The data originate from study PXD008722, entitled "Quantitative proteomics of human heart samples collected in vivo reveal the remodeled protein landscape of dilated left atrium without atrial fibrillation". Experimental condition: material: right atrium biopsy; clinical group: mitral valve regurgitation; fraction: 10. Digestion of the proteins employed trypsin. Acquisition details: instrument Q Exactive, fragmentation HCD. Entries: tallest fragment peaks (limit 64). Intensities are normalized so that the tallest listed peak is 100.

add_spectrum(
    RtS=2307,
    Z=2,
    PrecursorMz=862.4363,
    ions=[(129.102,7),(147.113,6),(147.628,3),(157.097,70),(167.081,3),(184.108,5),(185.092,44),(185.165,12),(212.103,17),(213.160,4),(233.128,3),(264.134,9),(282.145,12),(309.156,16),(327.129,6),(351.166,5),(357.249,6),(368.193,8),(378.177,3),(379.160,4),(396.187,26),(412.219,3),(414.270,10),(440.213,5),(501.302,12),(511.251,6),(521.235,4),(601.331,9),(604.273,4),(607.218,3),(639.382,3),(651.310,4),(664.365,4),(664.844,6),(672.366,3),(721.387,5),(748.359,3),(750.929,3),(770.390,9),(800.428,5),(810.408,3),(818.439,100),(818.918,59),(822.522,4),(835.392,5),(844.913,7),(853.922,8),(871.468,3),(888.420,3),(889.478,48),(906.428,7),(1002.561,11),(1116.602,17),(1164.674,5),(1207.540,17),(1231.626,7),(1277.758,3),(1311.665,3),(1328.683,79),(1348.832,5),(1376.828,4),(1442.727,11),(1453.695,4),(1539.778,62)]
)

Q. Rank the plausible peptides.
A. SPPNPDNIAPGYSGPLK
P(correct): 0.99
Alternatives: n/a

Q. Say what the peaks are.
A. 147.113 [y1], 357.249 [y3], 414.270 [y4], 501.302 [y5], 664.365 [y6], 721.387 [y7], 818.439 [y8], 889.478 [y9], 1002.561 [y10], 1116.602 [y11], 1231.626 [y12], 1328.683 [y13], 664.844 [y13++], 1442.727 [y14], 1539.778 [y15], 770.390 [y15++], 818.918 [y16++], 185.092 [b2], 282.145 [b3], 396.187 [b4], 835.392 [b8], 906.428 [b9], 129.102 [y1-H2O], 800.428 [y8-H2O], 871.468 [y9-H2O], 1311.665 [y13-NH3], 810.408 [y16-NH3++], 167.081 [b2-H2O], 264.134 [b3-H2O], 378.177 [b4-H2O], 379.160 [b4-NH3], 888.420 [b9-H2O], 157.097 [a2], 368.193 [a4], 853.922 [parent-NH3++], 184.108 [int PN-CO], 212.103 [int PN], 309.156 [int PPN], 327.129 [int NPD], 440.213 [int PDNI], 511.251 [int PDNIA], 521.235 [int PPNPD], 651.310 [int PNPDNI]

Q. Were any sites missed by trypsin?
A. Missed cleavages: none.

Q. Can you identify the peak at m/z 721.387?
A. The peak at m/z 721.387 comes from y7, that is, the last 7 residues (GYSGPLK), charge 1+.